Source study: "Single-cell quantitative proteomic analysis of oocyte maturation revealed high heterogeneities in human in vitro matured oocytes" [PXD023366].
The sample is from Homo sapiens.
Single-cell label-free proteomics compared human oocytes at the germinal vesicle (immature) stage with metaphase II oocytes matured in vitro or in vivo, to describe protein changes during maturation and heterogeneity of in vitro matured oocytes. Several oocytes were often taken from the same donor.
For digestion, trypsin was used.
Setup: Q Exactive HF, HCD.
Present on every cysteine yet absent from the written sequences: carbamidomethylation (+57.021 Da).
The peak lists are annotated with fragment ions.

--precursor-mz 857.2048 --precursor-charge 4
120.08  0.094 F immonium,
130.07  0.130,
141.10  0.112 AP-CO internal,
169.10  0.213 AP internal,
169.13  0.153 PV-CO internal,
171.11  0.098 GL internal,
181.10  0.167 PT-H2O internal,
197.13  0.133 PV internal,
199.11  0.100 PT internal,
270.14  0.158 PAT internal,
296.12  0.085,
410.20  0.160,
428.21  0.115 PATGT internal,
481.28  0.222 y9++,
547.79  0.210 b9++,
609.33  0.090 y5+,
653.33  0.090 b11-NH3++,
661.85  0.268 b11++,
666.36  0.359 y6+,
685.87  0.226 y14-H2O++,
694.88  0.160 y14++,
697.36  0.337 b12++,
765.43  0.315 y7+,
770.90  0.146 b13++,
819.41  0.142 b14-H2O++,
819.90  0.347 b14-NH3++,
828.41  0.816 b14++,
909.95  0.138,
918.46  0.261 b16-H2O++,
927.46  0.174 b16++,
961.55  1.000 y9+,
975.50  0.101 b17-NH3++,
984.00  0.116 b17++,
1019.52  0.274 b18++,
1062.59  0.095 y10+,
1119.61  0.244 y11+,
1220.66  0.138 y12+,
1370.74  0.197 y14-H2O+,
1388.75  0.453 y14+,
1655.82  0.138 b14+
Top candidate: QRPIHLSFDIDAFDPTLAPATGTPVVGGLTYR (very likely)
Mass error: +3.5 ppm
Share of listed intensity explained: 94%
Bonds covered: 15 of 31
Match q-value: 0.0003
Protein's organism: Homo sapiens
Order not fixed by the main ion series: Q1-D9, I10-D11, P15-T16, P19-A20, P24-V25, G28-R32